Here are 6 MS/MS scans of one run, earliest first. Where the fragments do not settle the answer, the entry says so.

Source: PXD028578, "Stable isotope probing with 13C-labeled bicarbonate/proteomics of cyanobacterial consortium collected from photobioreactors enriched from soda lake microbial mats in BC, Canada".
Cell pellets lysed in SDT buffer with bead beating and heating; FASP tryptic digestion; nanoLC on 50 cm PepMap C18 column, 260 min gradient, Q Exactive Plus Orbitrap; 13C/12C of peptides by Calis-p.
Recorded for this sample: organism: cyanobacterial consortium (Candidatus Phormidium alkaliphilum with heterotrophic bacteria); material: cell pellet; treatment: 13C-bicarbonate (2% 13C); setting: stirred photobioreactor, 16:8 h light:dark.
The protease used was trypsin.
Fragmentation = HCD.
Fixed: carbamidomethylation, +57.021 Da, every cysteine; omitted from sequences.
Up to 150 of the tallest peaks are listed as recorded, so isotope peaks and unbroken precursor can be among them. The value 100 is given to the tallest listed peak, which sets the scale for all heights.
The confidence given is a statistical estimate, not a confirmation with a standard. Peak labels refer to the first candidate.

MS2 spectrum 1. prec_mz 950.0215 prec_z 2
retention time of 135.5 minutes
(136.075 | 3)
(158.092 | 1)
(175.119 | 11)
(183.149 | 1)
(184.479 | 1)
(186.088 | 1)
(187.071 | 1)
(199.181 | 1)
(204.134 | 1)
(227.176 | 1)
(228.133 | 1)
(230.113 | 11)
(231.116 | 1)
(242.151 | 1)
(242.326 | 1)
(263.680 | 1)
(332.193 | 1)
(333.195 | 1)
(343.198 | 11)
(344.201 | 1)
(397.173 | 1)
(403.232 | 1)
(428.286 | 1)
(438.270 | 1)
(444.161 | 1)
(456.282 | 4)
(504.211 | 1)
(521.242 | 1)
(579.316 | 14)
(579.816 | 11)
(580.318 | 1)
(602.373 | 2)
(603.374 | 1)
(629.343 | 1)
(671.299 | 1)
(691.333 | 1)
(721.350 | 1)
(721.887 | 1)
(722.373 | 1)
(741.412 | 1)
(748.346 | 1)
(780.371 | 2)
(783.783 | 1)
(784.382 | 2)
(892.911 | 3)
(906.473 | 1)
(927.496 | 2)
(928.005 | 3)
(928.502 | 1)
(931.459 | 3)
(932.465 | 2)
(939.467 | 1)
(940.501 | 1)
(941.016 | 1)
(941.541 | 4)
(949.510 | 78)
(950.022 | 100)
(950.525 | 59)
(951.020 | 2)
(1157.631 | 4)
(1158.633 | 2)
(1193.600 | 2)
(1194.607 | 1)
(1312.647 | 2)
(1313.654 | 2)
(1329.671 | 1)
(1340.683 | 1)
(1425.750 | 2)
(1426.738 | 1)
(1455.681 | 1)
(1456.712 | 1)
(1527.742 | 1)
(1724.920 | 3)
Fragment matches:
158.092  y1-NH3
175.119  y1
199.181  internal II-CO
227.176  internal II
230.113  b2
231.116  b2+i
242.151  internal QI
343.198  b3
344.201  b3+i
428.286  a4
438.270  b4-H2O
456.282  b4
579.316  y10^2
579.816  y10^2+i
580.318  y10^2+2i
602.373  y5
603.374  y5+i
721.887  y13^2
741.412  b7
939.467  b9-H2O
941.016  p-NH3^2
941.541  y8
1157.631  y10
1158.633  y10+i
1312.647  y12-NH3
1313.654  y12-NH3+i
1329.671  y12
Best hit: TQIILGDSEPIESALRR at M+1 99%
Modified residues: none
Theoretical neutral mass: 1897.0269 Da
Measured neutral mass: 1898.028 Da (M+1 peak)

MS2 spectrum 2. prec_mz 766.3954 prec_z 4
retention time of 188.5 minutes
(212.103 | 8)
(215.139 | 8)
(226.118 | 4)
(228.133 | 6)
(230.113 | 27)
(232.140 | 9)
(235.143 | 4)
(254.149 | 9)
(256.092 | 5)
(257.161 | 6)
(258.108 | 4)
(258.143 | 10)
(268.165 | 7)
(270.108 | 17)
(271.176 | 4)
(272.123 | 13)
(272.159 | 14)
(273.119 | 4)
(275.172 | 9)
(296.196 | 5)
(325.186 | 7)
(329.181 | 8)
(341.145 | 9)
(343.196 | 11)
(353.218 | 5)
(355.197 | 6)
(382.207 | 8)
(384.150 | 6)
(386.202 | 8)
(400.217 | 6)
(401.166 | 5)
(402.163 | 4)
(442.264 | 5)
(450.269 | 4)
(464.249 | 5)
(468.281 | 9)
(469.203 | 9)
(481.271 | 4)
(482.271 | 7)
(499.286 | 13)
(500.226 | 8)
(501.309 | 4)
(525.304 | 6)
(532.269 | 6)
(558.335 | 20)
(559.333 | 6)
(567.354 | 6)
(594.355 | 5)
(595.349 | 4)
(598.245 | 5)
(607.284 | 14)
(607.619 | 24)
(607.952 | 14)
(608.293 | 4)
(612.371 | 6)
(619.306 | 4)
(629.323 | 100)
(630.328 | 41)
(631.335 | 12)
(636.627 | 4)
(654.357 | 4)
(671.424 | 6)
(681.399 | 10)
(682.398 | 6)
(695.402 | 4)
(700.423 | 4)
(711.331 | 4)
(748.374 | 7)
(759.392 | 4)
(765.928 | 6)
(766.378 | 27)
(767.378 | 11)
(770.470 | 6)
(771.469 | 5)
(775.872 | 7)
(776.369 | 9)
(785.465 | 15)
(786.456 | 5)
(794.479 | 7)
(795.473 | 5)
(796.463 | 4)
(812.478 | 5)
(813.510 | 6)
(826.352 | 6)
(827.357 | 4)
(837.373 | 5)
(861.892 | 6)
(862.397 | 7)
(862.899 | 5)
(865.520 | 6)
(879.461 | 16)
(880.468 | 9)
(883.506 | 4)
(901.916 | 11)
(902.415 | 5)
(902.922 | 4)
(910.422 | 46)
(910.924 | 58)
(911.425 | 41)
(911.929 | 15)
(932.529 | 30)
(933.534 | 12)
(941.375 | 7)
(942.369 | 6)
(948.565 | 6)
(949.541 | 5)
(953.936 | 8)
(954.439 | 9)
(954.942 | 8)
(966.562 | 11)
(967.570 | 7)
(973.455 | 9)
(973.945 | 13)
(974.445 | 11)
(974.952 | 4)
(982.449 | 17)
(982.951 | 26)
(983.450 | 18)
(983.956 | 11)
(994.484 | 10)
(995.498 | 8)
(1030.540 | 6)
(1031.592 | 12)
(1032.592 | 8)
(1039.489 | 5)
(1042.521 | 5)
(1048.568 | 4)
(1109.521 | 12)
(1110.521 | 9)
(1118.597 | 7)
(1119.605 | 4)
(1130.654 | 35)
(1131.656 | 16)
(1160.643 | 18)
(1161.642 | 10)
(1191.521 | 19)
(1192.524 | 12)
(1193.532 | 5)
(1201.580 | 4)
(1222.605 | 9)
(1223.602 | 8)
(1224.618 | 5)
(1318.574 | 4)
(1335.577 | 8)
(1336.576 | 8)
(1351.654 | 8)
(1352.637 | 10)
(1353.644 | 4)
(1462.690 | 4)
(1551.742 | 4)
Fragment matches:
212.103  internal TQ-H2O
215.139  internal LT
226.118  internal PQ
228.133  internal QV
230.113  internal TQ
254.149  b3-H2O
257.161  y2-H2O
258.108  internal QE
258.143  y2-NH3
270.108  internal PGD
272.159  b3
275.172  y2
325.186  internal LTQ-H2O
329.181  internal TQV
341.145  internal PGDA
343.196  internal LTQ
355.197  internal LGSP
382.207  b4-H2O
386.202  y3-H2O
400.217  b4
442.264  internal LTQV
469.203  internal PGDAQ
481.271  b5-H2O
499.286  b5
532.269  y4
594.355  b6-H2O
595.349  b6-NH3
598.245  internal PGDAQE
607.284  y16^3
607.619  y16^3+i
607.952  y16^3+2i
612.371  b6
629.323  y5
630.328  y5+i
631.335  y5+2i
681.399  b7-H2O
682.398  b7-H2O+i
748.374  y6-H2O
775.872  y13^2
776.369  y13^2+i
794.479  b8-H2O
812.478  b8
861.892  y15^2
862.397  y15^2+i
862.899  y15^2+2i
865.520  b9-H2O
879.461  y7
880.468  y7+i
901.916  y16-NH3^2
902.415  y16-NH3^2+i
902.922  y16-NH3^2+2i
910.422  y16^2
910.924  y16^2+i
911.425  y16^2+2i
911.929  y16^2+3i
953.936  y17^2
954.439  y17^2+i
954.942  y17^2+2i
966.562  b10-H2O
967.570  b10-H2O+i
973.455  y18-H2O^2
973.945  y18-NH3^2
974.445  y18-NH3^2+i
974.952  y18-NH3^2+2i
982.449  y18^2
982.951  y18^2+i
983.450  y18^2+2i
983.956  y18^2+3i
994.484  y8
1109.521  y9
1110.521  y9+i
1222.605  y10
1223.602  y10+i
1351.654  y11
1462.690  y12-NH3
Best hit: GLTQVLSLATLGSPGDAQELDDLHPQEQK at M+2 99%
Modified residues: none
Theoretical neutral mass: 3059.5411 Da
Measured neutral mass: 3061.552 Da (M+2 peak)

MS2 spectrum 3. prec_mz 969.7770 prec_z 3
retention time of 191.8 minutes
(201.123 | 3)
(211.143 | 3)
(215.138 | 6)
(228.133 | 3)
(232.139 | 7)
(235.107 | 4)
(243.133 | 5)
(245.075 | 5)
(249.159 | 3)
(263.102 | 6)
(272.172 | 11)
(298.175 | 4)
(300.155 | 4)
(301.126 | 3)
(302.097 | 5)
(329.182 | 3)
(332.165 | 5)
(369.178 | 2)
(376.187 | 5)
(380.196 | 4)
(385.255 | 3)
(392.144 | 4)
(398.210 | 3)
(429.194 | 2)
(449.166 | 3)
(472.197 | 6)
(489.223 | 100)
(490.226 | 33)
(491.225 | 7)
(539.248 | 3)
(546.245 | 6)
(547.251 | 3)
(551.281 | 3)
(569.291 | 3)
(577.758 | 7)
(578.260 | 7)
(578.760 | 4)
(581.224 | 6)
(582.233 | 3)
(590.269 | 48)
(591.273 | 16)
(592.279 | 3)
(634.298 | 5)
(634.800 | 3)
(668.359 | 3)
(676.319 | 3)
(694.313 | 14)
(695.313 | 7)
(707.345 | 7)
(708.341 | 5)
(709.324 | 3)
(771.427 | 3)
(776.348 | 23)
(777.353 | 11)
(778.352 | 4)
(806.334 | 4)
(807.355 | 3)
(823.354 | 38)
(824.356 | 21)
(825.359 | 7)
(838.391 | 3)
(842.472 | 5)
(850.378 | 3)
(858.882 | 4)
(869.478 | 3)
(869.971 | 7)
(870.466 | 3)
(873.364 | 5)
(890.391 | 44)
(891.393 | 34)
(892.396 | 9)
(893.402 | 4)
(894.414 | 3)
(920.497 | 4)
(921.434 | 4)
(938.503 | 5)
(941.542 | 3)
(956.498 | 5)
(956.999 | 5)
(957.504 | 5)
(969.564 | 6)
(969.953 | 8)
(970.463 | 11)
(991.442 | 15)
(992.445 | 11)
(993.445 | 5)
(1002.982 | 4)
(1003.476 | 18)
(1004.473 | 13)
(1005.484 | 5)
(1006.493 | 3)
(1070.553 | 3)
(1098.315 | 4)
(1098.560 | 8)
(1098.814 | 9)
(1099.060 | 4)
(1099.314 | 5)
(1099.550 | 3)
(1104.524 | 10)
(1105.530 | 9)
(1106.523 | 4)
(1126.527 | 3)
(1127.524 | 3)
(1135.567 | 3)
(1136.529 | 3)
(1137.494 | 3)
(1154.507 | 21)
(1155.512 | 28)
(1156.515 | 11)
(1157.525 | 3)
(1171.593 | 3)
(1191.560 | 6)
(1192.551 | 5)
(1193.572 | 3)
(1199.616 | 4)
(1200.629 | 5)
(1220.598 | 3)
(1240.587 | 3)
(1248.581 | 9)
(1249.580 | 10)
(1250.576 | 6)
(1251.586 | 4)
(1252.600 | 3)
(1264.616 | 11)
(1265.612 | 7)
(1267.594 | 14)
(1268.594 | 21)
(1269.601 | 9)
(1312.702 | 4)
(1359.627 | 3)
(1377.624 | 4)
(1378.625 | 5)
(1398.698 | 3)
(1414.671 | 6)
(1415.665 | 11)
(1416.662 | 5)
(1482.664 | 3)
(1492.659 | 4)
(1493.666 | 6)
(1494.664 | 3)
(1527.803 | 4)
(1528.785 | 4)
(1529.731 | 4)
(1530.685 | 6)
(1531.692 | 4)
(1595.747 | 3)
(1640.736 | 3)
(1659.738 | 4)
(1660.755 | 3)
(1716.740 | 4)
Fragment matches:
215.138  internal TI
228.133  internal IN
232.139  y2
235.107  internal AY
243.133  internal LE
245.075  internal DE
263.102  internal FD
301.126  internal NW
302.097  internal DEG
329.182  internal TIN
376.187  internal LFD
392.144  internal FDE
449.166  internal FDEG
472.197  y4-NH3
489.223  y4
490.226  y4+i
491.225  y4+2i
539.248  internal YLFD
577.758  b10^2
578.260  b10^2+i
578.760  b10^2+2i
581.224  b5
582.233  b5+i
590.269  y5
591.273  y5+i
592.279  y5+2i
634.298  b11^2
634.800  b11^2+i
694.313  b6
695.313  b6+i
776.348  y6
777.353  y6+i
778.352  y6+2i
806.334  b7-NH3
823.354  b7
824.356  b7+i
825.359  b7+2i
873.364  y7-NH3
890.391  y7
891.393  y7+i
892.396  y7+2i
893.402  y7+3i
991.442  b9
992.445  b9+i
993.445  b9+2i
1003.476  y8
1004.473  y8+i
1005.484  y8+2i
1006.493  y8+3i
1104.524  y9
1105.530  y9+i
1106.523  y9+2i
1137.494  b10-NH3
1154.507  b10
1155.512  b10+i
1156.515  b10+2i
1157.525  b10+3i
1191.560  y10
1248.581  y11
1249.580  b11-H2O
1250.576  b11-H2O+i
1251.586  b11-H2O+2i
1252.600  b11-H2O+3i
1267.594  b11
1268.594  b11+i
1269.601  b11+2i
1377.624  y12
1378.625  y12+i
1414.671  b12
1415.665  b12+i
1416.662  b12+2i
1492.659  y13
1493.666  y13+i
1494.664  y13+2i
1640.736  b14-H2O
Best hit: NDVDHLEPAYLFDEGSTINWTPCGR at M+1 99%
Modified residues: only the fixed ones
Theoretical neutral mass: 2905.2977 Da
Measured neutral mass: 2906.309 Da (M+1 peak)

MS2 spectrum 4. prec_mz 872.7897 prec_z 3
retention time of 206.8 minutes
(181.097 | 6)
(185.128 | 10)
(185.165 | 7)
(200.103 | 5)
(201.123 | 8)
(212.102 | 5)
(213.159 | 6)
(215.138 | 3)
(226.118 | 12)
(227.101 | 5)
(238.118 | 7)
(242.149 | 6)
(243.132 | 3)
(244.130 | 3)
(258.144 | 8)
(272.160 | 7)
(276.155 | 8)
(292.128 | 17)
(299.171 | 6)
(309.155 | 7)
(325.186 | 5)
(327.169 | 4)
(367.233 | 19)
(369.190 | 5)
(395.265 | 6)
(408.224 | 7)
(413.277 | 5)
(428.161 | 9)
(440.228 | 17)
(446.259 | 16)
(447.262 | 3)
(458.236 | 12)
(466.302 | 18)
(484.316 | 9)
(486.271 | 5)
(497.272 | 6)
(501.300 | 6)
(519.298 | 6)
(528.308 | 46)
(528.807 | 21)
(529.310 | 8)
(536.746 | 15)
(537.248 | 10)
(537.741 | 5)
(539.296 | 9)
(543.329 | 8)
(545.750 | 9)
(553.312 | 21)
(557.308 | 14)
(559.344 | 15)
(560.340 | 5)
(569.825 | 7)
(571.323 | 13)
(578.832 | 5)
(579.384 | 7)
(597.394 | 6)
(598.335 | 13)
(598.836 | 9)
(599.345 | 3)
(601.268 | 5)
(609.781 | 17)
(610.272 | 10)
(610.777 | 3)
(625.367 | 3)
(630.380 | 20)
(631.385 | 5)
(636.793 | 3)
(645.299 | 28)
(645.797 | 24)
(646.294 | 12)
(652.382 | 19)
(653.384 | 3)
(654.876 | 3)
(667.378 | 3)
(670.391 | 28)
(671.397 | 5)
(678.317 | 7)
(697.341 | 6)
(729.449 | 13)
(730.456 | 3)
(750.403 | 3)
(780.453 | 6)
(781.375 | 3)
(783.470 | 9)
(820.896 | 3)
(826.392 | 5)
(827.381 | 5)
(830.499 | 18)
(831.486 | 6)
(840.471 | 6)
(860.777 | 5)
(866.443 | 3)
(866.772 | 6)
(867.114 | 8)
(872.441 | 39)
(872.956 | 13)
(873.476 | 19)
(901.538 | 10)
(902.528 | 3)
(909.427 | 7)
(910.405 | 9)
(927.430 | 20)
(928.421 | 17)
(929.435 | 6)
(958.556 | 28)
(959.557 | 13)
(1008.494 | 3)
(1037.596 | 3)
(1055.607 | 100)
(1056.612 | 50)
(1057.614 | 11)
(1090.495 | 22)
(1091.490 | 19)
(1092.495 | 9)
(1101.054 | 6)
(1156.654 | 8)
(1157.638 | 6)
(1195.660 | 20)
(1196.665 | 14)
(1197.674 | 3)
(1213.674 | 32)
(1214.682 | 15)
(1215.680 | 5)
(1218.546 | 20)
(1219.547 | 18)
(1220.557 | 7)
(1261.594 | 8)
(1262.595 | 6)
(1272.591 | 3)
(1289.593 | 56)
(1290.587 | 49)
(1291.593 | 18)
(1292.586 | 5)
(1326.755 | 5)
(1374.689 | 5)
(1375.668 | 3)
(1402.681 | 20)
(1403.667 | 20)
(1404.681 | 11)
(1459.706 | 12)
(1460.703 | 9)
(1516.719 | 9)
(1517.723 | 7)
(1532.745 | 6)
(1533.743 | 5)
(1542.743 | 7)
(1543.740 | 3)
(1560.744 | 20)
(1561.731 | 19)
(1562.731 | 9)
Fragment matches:
242.149  internal ALG
258.144  y2-NH3
272.160  internal LGT
428.161  b4
536.746  b9-H2O^2
537.248  b9-H2O^2+i
545.750  b9^2
601.268  b10-NH3^2
609.781  b10^2
636.793  b11-NH3^2
645.299  b11^2
645.797  b11^2+i
646.294  b11^2+2i
697.341  b6
820.896  b15-NH3^2
826.392  b7
866.772  p-H2O^3
867.114  p-H2O^3+i
902.528  y9
909.427  b8-H2O
910.405  b8-NH3
927.430  b8
1090.495  b9
1091.490  b9+i
1092.495  b9+2i
1157.638  y12
1218.546  b10
1219.547  b10+i
1220.557  b10+2i
1261.594  a11
1262.595  a11+i
1289.593  b11
1290.587  b11+i
1291.593  b11+2i
1292.586  b11+3i
1374.689  a12
1402.681  b12
1459.706  b13
1460.703  b13+i
1532.745  a14
1533.743  a14+i
1542.743  b14-H2O
1543.740  b14-H2O+i
1560.744  b14
Best hit: CLN[Ammonia-loss]GLRETYQALGTPGSSVAVAIQK 35%; or anything else 65%
Measured neutral mass: 2615.347 Da

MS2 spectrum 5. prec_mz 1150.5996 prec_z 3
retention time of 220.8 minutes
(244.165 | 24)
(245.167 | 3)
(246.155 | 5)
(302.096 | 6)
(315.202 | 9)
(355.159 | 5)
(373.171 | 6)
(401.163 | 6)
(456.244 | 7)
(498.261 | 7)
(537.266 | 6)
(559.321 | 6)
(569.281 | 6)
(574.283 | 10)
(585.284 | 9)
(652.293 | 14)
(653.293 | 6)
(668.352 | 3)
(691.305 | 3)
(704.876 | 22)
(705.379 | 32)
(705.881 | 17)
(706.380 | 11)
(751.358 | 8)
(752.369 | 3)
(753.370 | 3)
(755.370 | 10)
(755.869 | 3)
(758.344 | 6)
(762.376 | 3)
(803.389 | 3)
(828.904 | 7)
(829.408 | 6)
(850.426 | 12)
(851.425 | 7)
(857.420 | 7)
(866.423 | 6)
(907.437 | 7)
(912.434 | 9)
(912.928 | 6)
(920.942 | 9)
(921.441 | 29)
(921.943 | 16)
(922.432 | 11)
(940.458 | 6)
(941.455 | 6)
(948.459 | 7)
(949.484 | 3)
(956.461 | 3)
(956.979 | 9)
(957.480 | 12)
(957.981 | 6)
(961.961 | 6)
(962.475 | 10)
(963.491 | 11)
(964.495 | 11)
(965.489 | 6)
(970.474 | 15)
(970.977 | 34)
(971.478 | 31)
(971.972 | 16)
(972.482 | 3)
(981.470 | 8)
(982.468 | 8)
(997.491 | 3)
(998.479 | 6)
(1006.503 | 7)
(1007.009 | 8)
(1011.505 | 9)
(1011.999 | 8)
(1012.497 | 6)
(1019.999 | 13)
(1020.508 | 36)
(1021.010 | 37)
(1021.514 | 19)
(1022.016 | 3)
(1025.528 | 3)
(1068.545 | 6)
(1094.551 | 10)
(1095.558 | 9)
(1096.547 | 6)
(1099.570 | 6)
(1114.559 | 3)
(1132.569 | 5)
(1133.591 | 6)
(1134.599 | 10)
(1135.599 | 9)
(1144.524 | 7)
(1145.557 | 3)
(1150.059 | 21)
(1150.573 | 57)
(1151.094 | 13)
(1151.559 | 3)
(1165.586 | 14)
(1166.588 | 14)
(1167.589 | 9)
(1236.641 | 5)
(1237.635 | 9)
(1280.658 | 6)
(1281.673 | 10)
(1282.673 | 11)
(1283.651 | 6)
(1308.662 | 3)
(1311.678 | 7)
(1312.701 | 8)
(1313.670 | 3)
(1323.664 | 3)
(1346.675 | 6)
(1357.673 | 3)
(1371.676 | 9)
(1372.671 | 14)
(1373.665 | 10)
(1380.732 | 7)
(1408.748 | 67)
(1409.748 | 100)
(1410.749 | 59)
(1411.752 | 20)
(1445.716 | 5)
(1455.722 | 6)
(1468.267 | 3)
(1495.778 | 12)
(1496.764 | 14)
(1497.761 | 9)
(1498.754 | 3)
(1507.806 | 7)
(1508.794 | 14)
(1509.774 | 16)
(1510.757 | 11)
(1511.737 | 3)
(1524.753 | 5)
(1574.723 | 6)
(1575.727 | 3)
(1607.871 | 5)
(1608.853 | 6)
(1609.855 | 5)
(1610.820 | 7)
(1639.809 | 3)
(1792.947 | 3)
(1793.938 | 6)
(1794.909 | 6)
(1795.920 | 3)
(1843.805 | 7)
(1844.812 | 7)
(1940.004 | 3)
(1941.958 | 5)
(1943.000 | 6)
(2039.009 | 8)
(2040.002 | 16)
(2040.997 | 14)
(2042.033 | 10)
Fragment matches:
244.165  y2
245.167  y2+i
302.096  b3
315.202  y3
373.171  a4
401.163  b4
537.266  internal PPENV
559.321  y5
585.284  b6
652.293  internal PPENVD
653.293  internal PPENVD+i
704.876  y13^2
705.379  y13^2+i
705.881  y13^2+2i
706.380  y13^2+3i
803.389  b8
912.434  b17-NH3^2
912.928  b17-NH3^2+i
920.942  b17^2
921.441  b17^2+i
921.943  b17^2+2i
922.432  b9-H2O
940.458  b9
941.455  b9+i
961.961  b18-NH3^2
970.474  b18^2
970.977  b18^2+i
971.478  b18^2+2i
971.972  b18^2+3i
997.491  b10
1011.505  b19-NH3^2
1011.999  b19-NH3^2+i
1012.497  b19-NH3^2+2i
1019.999  b19^2
1020.508  b19^2+i
1021.010  b19^2+2i
1021.514  b19^2+3i
1068.545  b20^2
1144.524  b11
1311.678  y12
1313.670  y24-H2O^2
1371.676  b13
1372.671  b13+i
1373.665  b13+2i
1408.748  y13
1409.748  y13+i
1410.749  y13+2i
1411.752  y13+3i
1507.806  y14
2039.009  b19
2040.002  b19+i
2040.997  b19+2i
Best hit: EGDVLAFAHGFNIHFGQVVPPENVDVVMIAPK at M+3 80%; or anything else 20%
Measured neutral mass: 3448.777 Da (M+3 peak)

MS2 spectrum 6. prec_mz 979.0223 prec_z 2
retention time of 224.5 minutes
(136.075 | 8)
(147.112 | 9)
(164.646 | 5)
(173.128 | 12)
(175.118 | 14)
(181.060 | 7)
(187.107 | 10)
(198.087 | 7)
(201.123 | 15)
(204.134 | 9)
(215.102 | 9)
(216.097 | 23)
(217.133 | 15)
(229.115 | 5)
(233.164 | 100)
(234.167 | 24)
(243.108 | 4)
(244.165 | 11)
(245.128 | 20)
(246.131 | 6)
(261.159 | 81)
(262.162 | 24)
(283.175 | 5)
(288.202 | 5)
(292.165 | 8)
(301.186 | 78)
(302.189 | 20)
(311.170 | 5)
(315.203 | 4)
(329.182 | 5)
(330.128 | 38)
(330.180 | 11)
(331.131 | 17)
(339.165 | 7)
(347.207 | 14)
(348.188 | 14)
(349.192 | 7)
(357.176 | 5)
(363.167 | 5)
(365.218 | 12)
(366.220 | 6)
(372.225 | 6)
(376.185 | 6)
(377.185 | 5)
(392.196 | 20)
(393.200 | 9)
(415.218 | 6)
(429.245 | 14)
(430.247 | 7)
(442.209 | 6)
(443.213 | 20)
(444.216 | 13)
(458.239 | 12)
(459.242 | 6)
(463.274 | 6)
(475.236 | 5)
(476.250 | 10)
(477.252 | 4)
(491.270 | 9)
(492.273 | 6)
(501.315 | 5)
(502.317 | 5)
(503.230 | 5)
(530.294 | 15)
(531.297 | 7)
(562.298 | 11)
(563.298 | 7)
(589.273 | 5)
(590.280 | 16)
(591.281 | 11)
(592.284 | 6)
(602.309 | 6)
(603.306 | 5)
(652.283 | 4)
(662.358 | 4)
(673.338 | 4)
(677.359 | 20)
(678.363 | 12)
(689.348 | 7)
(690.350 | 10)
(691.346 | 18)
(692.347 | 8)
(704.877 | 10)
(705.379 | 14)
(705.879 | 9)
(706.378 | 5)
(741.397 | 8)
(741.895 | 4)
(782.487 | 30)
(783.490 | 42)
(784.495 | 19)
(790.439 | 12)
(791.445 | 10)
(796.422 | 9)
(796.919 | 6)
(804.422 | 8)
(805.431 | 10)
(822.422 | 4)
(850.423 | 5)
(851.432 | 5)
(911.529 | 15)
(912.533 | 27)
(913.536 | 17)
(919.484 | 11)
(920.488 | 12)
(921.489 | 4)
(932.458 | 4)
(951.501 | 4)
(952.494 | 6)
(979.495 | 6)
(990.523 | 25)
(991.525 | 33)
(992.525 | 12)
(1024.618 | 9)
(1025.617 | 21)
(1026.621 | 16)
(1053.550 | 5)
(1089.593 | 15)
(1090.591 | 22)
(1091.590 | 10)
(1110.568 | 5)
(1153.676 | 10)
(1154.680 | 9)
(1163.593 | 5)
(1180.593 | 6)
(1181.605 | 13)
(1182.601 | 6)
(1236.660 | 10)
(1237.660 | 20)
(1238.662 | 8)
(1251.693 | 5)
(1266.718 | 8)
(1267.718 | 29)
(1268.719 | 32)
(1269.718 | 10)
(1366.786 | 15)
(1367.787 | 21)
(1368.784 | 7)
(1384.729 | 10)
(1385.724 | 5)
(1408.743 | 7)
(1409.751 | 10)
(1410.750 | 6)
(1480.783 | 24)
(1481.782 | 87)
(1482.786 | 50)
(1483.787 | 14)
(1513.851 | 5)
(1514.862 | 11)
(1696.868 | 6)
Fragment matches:
147.112  y1
187.107  y2-NH3
204.134  y2
233.164  a2
234.167  a2+i
261.159  b2
262.162  b2+i
283.175  y3-H2O
301.186  y3
302.189  y3+i
311.170  internal LSQ-H2O
329.182  internal LSQ
330.180  b3-H2O
348.188  b3
349.192  b3+i
372.225  y4
392.196  internal PFF
393.200  internal PFF+i
429.245  y5
430.247  y5+i
458.239  b4-H2O
459.242  b4-H2O+i
476.250  b4
477.252  b4+i
530.294  y6
531.297  y6+i
562.298  internal PFFVA
563.298  internal PFFVA+i
677.359  y7
678.363  y7+i
691.346  internal PFFVAE
692.347  internal PFFVAE+i
790.439  y8
791.445  y8+i
919.484  y9
920.488  y9+i
921.489  y9+2i
990.523  y10
991.525  y10+i
992.525  y10+2i
1089.593  y11
1090.591  y11+i
1091.590  y11+2i
1236.660  y12
1237.660  y12+i
1238.662  y12+2i
1480.783  y14
1481.782  y14+i
1482.786  y14+2i
1483.787  y14+3i
Best hit: FLSQPFFVAEIFTGAPGK at M+1 99%
Modified residues: none
Theoretical neutral mass: 1955.0193 Da
Measured neutral mass: 1956.030 Da (M+1 peak)